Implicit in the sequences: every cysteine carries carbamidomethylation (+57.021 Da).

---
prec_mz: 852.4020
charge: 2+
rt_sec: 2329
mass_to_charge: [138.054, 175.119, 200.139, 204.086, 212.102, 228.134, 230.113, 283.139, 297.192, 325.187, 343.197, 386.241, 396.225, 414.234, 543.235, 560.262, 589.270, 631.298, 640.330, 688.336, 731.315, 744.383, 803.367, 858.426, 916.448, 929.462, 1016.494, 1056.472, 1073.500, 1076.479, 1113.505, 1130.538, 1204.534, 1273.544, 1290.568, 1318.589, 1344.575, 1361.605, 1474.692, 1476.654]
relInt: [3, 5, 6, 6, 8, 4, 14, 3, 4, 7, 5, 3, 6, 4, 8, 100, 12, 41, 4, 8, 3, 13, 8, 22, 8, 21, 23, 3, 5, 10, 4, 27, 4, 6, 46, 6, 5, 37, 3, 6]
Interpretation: GATLACNSANLAPCQR, probability 99%
Theoretical neutral mass: 1702.7879 Da | Error: +0.9 ppm | Protein match: Uncharacterized protein (TGME49_297900, S8GK08) | Species: Toxoplasma gondii | Residues the ladder does not order: G1-T3, P13-Q15
What each peak is: y4 at 560.26, y11 at 1290.57, y5 at 631.30, y12 at 1361.61, y10 at 1130.54, y9 at 1016.49, y7 at 858.43, y8 at 929.46, b3 at 230.11, y6 at 744.38, b3-H2O at 212.10, y4-NH3 at 543.24, b4-H2O at 325.19, y11-NH3 at 1273.54, b5-H2O at 396.23, int NL-CO at 200.14, b11 at 1073.50, b4 at 343.20, y12-NH3 at 1344.58, y1 at 175.12, b5 at 414.23, y10-NH3 at 1113.51, int NL at 228.13, y13 at 1474.69, a5 at 386.24, b11-NH3 at 1056.47

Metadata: Source organism: Toxoplasma gondii ME49. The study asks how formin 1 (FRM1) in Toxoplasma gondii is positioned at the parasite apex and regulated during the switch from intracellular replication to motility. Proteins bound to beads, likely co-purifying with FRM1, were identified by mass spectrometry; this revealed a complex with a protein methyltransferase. Recorded for this sample: strain: ME49; extract: in-gel tryptic digest. Peptides were produced with trypsin as the protease. Which instrument? Orbitrap Eclipse.